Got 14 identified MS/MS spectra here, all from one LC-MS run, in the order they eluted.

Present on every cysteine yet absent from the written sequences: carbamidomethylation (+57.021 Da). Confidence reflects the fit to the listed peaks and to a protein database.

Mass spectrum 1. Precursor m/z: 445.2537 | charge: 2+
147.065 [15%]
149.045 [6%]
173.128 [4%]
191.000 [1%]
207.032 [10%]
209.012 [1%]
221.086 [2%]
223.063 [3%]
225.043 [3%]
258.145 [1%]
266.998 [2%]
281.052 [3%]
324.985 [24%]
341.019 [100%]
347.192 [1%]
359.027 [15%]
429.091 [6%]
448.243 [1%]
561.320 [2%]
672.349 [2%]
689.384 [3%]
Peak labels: 347.192 y3 | 448.243 y4 | 561.320 y5 | 689.384 y6 | 258.145 y2-H2O | 672.349 y6-NH3 | 173.128 a2
Proposed peptide: SLQLTAEK
P(correct): 90%
Next best: none in contention
Share of listed intensity explained: 7%; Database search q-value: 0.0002

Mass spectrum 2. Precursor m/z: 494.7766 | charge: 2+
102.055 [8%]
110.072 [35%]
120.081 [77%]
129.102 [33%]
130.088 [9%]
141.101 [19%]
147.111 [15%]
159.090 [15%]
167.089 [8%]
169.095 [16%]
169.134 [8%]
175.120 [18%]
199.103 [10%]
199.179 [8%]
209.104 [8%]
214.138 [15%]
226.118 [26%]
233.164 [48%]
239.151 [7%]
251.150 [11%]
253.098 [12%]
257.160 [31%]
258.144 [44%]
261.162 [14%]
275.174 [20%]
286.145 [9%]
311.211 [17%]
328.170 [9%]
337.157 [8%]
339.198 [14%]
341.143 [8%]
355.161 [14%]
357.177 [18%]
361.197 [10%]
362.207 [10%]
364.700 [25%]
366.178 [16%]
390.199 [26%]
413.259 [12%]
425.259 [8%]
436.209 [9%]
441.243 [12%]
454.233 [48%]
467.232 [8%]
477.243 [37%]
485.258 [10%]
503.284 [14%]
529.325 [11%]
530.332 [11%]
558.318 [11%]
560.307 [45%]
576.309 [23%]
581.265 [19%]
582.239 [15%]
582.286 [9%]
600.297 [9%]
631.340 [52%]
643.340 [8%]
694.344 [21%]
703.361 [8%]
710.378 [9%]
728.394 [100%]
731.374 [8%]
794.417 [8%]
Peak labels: 147.111 y1 | 275.174 y2 | 390.199 y3 | 503.284 y4 | 560.307 y5 | 631.340 y6 | 728.394 y7 | 364.700 y7++ | 261.162 b2 | 129.102 y1-H2O | 130.088 y1-NH3 | 257.160 y2-H2O | 258.144 y2-NH3 | 710.378 y7-H2O | 233.164 a2 | 226.118 internal PAG | 357.177 internal LDQ | 454.233 internal PAGLD | 582.286 internal PAGLDQ | 120.081 imm F
Proposed peptide: LFPAGLDQK
P(correct): 99%
Next best: none in contention
Share of listed intensity explained: 54%; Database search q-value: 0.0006

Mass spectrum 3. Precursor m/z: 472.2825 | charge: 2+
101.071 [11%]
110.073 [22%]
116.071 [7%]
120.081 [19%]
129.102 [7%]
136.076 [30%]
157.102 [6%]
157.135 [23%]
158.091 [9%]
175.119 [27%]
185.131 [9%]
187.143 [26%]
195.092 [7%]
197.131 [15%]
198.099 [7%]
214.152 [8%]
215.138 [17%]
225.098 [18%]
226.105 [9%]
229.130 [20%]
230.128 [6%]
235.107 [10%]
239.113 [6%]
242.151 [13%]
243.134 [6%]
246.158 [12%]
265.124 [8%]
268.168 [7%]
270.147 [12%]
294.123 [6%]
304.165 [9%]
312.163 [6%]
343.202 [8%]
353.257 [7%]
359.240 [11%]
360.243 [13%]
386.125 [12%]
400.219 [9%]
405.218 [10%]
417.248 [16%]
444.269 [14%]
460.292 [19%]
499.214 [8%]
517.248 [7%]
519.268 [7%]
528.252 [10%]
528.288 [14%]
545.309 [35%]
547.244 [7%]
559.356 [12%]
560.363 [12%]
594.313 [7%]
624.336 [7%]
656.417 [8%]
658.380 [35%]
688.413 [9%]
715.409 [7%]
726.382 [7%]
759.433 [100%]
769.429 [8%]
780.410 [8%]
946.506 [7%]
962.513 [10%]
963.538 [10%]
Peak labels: 175.119 y1 | 304.165 y2 | 417.248 y3 | 545.309 y4 | 658.380 y5 | 759.433 y6 | 185.131 b2 | 158.091 y1-NH3 | 400.219 y3-NH3 | 528.288 y4-NH3 | 268.168 b3-H2O | 157.135 a2 | 343.202 internal TLQ | 101.071 imm Q
Proposed peptide: ALTLQLER
P(correct): 99%
Next best: none in contention
Share of listed intensity explained: 37%; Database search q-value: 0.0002

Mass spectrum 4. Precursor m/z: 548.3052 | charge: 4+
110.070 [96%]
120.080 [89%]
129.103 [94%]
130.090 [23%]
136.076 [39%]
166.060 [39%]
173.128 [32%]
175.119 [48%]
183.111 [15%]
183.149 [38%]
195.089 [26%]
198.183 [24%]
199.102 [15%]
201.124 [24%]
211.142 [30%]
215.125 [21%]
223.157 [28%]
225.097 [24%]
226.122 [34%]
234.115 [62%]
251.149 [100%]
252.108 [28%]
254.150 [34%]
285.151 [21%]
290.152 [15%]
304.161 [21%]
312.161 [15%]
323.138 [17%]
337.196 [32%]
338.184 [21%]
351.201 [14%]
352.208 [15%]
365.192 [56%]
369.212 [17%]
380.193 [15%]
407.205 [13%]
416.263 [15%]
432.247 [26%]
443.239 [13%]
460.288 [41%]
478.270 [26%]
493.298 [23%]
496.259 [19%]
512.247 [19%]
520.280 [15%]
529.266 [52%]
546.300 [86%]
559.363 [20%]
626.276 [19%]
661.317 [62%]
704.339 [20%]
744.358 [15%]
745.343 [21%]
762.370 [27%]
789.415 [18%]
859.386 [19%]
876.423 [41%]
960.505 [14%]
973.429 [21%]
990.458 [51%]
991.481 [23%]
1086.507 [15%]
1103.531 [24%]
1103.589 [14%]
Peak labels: 175.119 y1 | 304.161 y2 | 546.300 y4 | 661.317 y5 | 762.370 y6 | 876.423 y7 | 990.458 y8 | 1103.531 y9 | 251.149 b2 | 365.192 b4 | 478.270 b5 | 529.266 y4-NH3 | 744.358 y6-H2O | 745.343 y6-NH3 | 859.386 y7-NH3 | 973.429 y8-NH3 | 1086.507 y9-NH3 | 223.157 a2 | 337.196 a4 | 173.128 internal SL-CO | 183.111 internal SL-H2O | 183.149 internal PL-CO | 195.089 internal HG | 201.124 internal SL | 211.142 internal PL | 252.108 internal HGG | 369.212 internal PLAS | 110.070 imm H
Proposed peptide: LHGGLKPLASLLNNTDNKER
P(correct): 99%
Next best: none in contention
Share of listed intensity explained: 53%; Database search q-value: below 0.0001

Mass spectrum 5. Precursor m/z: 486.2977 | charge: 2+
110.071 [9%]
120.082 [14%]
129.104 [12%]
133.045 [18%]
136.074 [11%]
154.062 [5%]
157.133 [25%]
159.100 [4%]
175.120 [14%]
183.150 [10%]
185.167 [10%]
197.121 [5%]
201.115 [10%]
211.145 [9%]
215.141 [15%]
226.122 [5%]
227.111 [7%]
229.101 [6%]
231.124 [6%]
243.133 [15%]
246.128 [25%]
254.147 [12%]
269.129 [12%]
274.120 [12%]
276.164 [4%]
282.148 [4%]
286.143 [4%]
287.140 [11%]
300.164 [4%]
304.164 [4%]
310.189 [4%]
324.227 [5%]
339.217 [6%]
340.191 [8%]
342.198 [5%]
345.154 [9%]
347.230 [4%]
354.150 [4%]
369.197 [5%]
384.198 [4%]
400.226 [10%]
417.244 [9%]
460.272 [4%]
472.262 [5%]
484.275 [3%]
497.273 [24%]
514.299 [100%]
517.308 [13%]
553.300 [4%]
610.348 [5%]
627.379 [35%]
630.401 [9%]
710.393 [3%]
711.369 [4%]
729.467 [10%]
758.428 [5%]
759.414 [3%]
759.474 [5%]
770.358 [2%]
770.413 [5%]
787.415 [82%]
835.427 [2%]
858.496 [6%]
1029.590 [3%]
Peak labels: 175.120 y1 | 276.164 y2 | 517.308 y4 | 630.401 y5 | 729.467 y6 | 858.496 y7 | 243.133 b2 | 342.198 b3 | 215.141 a2
Proposed peptide: LEVLQLTR
P(correct): 90%
Next best: none in contention
Share of listed intensity explained: 13%; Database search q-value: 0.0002

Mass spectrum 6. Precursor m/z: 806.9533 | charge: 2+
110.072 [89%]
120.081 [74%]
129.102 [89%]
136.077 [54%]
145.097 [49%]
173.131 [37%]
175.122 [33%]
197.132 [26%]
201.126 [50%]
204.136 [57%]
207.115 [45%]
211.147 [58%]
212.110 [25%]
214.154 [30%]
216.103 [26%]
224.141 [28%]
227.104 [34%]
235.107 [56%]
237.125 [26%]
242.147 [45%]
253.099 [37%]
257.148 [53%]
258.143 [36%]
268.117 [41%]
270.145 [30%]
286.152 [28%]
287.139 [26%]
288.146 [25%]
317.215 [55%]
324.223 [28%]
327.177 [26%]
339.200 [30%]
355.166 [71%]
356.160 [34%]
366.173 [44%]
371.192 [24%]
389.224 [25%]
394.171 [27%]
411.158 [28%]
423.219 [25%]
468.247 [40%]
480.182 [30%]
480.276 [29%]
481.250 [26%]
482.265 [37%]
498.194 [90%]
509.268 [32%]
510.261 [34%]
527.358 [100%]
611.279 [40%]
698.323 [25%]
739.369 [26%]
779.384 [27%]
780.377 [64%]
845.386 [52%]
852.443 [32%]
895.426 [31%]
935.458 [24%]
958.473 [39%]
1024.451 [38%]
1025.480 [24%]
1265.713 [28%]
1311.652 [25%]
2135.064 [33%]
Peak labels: 204.136 y2 | 317.215 y3 | 527.358 y5 | 1265.713 y12 | 235.107 b2 | 845.386 b8 | 958.473 b9 | 129.102 y1-H2O | 207.115 a2 | 110.072 imm H | 120.081 imm F
Proposed peptide: FSISGTHDLKPLLGK
P(correct): 99%
Next best: none in contention
Share of listed intensity explained: 27%; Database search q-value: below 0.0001

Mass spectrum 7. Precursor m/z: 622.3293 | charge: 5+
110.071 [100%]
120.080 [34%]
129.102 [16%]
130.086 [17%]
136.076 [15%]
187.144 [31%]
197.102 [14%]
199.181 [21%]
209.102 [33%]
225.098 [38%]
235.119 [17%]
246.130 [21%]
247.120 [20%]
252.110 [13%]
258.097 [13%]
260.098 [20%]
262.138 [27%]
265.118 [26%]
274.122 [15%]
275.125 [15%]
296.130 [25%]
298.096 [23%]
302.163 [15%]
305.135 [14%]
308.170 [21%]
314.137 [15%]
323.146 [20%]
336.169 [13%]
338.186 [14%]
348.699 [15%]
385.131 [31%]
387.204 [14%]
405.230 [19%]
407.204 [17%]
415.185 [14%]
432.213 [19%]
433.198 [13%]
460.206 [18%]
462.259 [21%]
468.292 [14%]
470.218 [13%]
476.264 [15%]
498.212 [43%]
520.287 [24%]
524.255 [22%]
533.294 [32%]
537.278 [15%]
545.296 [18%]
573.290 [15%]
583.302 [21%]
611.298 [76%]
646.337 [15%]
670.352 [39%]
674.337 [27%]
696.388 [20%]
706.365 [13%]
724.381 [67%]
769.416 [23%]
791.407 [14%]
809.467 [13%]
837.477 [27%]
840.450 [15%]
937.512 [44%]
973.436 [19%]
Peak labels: 262.138 y2 | 462.259 y4 | 533.294 y5 | 670.352 y6 | 769.416 y7 | 840.450 y8 | 937.512 y9 | 611.298 b5 | 724.381 b6 | 837.477 b7 | 129.102 y1-H2O | 130.086 y1-NH3 | 706.365 b6-H2O | 199.181 a2 | 583.302 a5 | 696.388 a6 | 809.467 a7 | 308.170 internal AVH | 314.137 internal PSE | 323.146 internal ANH | 385.131 internal SHC | 387.204 internal CLL | 460.206 internal ANHH | 476.264 internal PAVHA | 498.212 internal LSHC | 110.071 imm H | 120.080 imm F
Proposed peptide: LLSHCLLVTLANHHPSEFTPAVHASLDK
P(correct): 90%
Next best: none in contention
Share of listed intensity explained: 54%; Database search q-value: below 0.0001

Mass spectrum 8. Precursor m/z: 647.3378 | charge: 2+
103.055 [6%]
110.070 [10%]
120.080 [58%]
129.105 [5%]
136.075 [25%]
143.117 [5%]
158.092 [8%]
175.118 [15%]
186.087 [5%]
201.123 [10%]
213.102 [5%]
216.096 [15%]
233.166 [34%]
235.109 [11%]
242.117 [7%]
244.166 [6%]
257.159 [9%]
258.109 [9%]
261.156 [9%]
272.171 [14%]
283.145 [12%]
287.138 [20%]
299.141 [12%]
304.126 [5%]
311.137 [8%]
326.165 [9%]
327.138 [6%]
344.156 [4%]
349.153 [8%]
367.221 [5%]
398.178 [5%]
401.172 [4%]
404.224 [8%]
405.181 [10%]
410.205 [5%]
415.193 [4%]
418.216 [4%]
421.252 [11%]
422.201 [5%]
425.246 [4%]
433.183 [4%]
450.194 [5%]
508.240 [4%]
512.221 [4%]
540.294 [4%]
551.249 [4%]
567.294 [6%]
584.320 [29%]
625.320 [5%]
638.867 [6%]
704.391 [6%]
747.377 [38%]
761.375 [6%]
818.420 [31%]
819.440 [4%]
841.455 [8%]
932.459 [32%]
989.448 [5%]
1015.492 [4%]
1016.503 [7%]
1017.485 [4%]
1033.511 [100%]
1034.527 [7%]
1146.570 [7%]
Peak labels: 175.118 y1 | 421.252 y3 | 584.320 y4 | 747.377 y5 | 818.420 y6 | 932.459 y7 | 1033.511 y8 | 1146.570 y9 | 261.156 b2 | 158.092 y1-NH3 | 257.159 y2-NH3 | 404.224 y3-NH3 | 567.294 y4-NH3 | 1015.492 y8-H2O | 1016.503 y8-NH3 | 233.166 a2 | 186.087 internal NA | 216.096 internal TN | 235.109 internal AY | 283.145 internal YF-CO | 311.137 internal YF | 410.205 internal YFV | 450.194 internal TNAY | 120.080 imm F | 136.075 imm Y
Proposed peptide: FITNAYYFVR
P(correct): 99%
Next best: none in contention
Share of listed intensity explained: 66%; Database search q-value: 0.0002

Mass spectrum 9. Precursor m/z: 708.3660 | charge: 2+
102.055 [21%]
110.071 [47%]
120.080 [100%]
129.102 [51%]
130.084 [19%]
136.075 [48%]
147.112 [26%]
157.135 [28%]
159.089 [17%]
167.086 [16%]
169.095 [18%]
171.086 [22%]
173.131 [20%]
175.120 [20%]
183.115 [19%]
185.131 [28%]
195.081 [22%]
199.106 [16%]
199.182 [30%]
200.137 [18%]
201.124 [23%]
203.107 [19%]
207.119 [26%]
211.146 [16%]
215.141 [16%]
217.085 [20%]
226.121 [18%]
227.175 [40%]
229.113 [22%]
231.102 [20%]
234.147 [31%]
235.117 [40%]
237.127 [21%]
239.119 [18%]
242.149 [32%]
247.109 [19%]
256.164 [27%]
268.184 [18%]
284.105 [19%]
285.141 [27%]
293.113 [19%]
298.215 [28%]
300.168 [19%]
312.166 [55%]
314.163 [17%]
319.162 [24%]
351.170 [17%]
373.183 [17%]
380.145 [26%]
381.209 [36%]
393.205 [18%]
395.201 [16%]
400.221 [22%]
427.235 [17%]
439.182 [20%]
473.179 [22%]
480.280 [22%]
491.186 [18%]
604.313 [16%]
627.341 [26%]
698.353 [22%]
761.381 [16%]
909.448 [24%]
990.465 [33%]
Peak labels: 147.112 y1 | 234.147 y2 | 381.209 y3 | 480.280 y4 | 698.353 y6 | 990.465 y8 | 185.131 b2 | 298.215 b3 | 129.102 y1-H2O | 130.084 y1-NH3 | 157.135 a2 | 380.145 internal YES | 102.055 imm E | 120.080 imm F | 136.075 imm Y
Proposed peptide: ALIQYESMVFSK
P(correct): 99%
Next best: none in contention
Share of listed intensity explained: 32%; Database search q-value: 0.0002

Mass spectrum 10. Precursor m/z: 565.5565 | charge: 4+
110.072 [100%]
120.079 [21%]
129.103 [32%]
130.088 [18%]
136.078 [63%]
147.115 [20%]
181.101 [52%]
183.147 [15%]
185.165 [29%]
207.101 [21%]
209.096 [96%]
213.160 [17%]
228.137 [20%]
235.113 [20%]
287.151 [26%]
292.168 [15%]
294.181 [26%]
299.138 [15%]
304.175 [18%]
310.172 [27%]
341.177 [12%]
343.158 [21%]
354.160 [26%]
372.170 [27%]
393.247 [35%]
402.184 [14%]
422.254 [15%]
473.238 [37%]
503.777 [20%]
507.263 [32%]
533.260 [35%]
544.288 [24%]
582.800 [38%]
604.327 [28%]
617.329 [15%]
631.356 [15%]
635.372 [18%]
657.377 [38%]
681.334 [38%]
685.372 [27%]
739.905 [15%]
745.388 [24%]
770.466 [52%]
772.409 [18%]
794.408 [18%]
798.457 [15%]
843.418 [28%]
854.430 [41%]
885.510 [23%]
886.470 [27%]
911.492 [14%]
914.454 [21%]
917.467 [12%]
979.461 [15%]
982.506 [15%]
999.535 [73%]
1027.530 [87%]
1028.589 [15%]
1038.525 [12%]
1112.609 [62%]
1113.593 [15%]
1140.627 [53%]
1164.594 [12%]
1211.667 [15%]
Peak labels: 147.115 y1 | 310.172 y2 | 473.238 y3 | 681.334 y5 | 341.177 y5++ | 794.408 y6 | 739.905 y13++ | 854.430 y15++ | 129.103 y1-H2O | 130.088 y1-NH3 | 209.096 b2-H2O | 343.158 internal LND | 110.072 imm H | 120.079 imm F | 136.078 imm Y
Proposed peptide: EPIVLNDFRVPGGAIHAYYK
P(correct): 90%
Next best: none in contention
Share of listed intensity explained: 30%; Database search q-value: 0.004

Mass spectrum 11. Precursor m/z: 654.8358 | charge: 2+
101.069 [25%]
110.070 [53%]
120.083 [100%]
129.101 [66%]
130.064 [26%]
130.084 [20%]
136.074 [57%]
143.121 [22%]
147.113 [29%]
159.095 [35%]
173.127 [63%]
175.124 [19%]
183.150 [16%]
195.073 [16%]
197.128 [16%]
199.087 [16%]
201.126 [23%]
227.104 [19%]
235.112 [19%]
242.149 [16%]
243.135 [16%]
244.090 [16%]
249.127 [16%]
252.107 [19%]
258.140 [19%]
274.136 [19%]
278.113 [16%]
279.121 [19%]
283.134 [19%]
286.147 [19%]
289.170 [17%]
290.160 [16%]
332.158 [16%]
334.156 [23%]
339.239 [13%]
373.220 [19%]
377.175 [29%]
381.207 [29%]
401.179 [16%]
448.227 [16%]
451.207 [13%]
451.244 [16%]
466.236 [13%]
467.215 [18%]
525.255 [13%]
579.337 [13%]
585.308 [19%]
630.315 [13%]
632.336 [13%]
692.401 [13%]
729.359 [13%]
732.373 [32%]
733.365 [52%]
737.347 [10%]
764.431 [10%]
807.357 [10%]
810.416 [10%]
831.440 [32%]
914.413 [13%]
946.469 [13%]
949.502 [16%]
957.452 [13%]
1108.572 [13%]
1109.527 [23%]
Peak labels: 147.113 y1 | 381.207 y3 | 585.308 y5 | 732.373 y6 | 831.440 y7 | 201.126 b2 | 129.101 y1-H2O | 130.084 y1-NH3 | 173.127 a2 | 120.083 imm F | 136.074 imm Y
Proposed peptide: TVYNVFGFSFK
P(correct): 99%
Next best: none in contention
Share of listed intensity explained: 33%; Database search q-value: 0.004

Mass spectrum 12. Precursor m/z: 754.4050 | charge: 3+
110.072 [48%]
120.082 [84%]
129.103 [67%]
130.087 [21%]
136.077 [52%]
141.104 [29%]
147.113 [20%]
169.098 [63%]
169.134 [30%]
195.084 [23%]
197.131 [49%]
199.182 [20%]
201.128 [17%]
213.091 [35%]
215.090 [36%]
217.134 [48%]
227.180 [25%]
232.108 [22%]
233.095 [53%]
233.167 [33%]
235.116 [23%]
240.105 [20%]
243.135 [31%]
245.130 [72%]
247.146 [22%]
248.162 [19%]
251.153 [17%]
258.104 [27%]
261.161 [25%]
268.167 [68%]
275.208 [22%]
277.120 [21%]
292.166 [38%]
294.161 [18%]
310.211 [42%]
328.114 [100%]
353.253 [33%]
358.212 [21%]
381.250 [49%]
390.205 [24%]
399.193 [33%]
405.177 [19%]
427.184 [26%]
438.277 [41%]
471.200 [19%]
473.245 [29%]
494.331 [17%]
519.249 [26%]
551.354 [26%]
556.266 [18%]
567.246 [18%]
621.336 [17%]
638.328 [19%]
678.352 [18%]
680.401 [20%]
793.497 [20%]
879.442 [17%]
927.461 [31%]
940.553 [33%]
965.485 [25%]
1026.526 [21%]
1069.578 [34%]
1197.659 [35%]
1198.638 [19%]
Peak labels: 147.113 y1 | 275.208 y2 | 438.277 y3 | 680.401 y5 | 793.497 y6 | 940.553 y7 | 1069.578 y8 | 1197.659 y9 | 169.098 b2 | 268.167 b3 | 381.250 b4 | 494.331 b5 | 551.354 b6 | 965.485 b10 | 129.103 y1-H2O | 130.087 y1-NH3 | 141.104 a2 | 353.253 a4 | 310.211 internal PVI | 328.114 internal PDD | 390.205 internal EFL | 405.177 internal QEF | 427.184 internal PDDV | 519.249 internal EFLE | 120.082 imm F | 136.077 imm Y
Proposed peptide: APVILGSPDDVQEFLEIYKK
P(correct): 99%
Next best: none in contention
Share of listed intensity explained: 49%; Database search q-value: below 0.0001

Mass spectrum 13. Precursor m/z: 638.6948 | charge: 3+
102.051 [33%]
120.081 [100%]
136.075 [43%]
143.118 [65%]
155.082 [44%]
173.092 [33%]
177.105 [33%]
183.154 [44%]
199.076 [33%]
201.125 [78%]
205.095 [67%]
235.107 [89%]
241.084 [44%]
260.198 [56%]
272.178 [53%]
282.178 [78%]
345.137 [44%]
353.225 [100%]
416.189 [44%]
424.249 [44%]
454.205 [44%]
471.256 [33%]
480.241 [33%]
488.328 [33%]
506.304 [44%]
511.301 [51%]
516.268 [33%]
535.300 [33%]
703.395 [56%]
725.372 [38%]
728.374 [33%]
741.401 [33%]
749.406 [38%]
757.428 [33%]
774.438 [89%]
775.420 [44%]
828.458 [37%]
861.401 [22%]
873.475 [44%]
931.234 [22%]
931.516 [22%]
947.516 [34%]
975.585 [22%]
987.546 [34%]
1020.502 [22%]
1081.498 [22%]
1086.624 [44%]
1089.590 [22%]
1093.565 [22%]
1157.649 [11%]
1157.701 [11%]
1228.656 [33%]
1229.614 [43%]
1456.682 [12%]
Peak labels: 260.198 y2 | 703.395 y6 | 774.438 y7 | 987.546 y10 | 1086.624 y11 | 1157.649 y12 | 205.095 b2 | 757.428 b8 | 828.458 b9 | 535.300 y11-NH3++ | 177.105 a2 | 120.081 imm F
Proposed peptide: GFLSPLAAAVGGVASQEVLK
P(correct): 90%
Next best: none in contention
Share of listed intensity explained: 26%; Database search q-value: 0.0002

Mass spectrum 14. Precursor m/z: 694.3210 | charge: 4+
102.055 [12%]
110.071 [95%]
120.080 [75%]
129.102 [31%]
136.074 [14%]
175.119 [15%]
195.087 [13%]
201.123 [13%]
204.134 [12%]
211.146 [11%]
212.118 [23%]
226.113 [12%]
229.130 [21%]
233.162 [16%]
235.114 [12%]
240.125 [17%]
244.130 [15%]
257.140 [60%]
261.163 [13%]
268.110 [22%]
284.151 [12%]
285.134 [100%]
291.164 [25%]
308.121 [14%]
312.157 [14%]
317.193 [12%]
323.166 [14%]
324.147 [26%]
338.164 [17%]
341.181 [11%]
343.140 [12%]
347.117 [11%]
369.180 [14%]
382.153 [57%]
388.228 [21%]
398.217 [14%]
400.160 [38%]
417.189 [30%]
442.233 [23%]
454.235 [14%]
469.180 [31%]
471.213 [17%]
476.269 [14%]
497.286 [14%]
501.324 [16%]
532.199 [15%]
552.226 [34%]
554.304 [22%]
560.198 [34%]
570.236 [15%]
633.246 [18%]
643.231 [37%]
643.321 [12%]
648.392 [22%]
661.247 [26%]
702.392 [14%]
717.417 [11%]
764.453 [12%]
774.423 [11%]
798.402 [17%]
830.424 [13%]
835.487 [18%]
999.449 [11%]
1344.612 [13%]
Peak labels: 204.134 y2 | 291.164 y3 | 454.235 y4 | 798.402 y7 | 1344.612 y11 | 285.134 b2 | 400.160 b3 | 560.198 b4 | 661.247 b5 | 129.102 y1-H2O | 999.449 y17-NH3++ | 382.153 b3-H2O | 643.231 b5-H2O | 257.140 a2 | 532.199 a4 | 633.246 a5 | 201.123 internal TV | 244.130 internal DK | 324.147 internal HW | 347.117 internal WC | 398.217 internal IFH | 471.213 internal FHW | 102.055 imm E | 110.071 imm H | 120.080 imm F | 136.074 imm Y
Proposed peptide: HFDCTVEGSIFHWCSLTDKYSGK
P(correct): 90%
Next best: none in contention
Share of listed intensity explained: 56%; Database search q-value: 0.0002

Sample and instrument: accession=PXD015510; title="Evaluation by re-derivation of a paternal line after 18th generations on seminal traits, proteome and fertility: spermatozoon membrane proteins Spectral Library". Taxon: Oryctolagus cuniculus cuniculus. The study asks whether 18 generations of selection for daily growth in a paternal rabbit line changed seminal traits, seminal plasma and sperm proteome, and fertility, comparing two groups re-derived from vitrified embryos. This dataset is the spectral library for spermatozoon membrane proteins, built from a pool of all membrane samples. Recorded for this sample: strain: paternal line R; material: spermatozoa. Proteolysis: trypsin. The instrument used was TripleTOF 5600.